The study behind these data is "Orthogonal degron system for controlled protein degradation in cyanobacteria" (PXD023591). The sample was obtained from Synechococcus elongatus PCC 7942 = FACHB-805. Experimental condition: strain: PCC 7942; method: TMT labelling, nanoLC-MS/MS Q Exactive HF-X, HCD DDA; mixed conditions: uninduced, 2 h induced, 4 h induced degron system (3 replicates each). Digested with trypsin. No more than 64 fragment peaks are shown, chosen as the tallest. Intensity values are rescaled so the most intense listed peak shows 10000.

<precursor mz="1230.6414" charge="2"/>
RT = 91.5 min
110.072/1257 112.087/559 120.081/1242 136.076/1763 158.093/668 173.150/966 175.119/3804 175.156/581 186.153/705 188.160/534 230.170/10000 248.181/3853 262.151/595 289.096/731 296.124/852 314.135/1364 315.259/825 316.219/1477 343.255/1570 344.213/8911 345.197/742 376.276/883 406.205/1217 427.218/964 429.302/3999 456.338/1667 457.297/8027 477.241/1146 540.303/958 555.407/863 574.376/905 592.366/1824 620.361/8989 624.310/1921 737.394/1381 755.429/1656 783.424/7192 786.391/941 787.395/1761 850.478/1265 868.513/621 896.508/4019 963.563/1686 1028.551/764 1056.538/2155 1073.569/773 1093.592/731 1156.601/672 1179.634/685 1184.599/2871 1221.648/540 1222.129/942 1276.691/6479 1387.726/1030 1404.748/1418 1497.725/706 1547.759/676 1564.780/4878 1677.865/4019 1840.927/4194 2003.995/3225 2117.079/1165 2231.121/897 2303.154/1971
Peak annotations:
- y1, 175.119
- y2, 262.151
- y4, 406.205
- y5, 477.241
- y6, 624.310
- y7, 737.394
- y8, 850.478
- y9, 963.563
- y11, 1179.634
- y12, 1276.691
- y13, 1404.748
- y14, 1564.780
- y15, 1677.865
- y16, 1840.927
- y17, 2003.995
- y18, 2117.079
- b1, 344.213
- b2, 457.297
- b3, 620.361
- b4, 783.424
- b5, 896.508
- b6, 1056.538
- b7, 1184.599
- b10, 1497.725
- y1-NH3, 158.093
- y13-NH3, 1387.726
- y14-NH3, 1547.759
- a1, 316.219
- a2, 429.302
- a3, 592.366
- a4, 755.429
- a5, 868.513
- a6, 1028.551
- a7, 1156.601
- precursor-H2O++, 1221.648
- precursor-NH3++, 1222.129
- internal C(cam)Q, 289.096
- internal PSE-H2O, 296.124
- internal PSE, 314.135
- internal PSEI, 427.218
- internal PSEIL, 540.303
- imm R-NH3, 112.087
- imm F, 120.081
- imm Y, 136.076
- whole tag, 230.170
First choice: (tmt)-NLYYIC(cam)QPSEILIFAGSSR, confident, 99%
Calculated mass: 2459.2722 Da
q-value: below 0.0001
Species: Synechococcus elongatus
Measured neutral mass: 2459.268 Da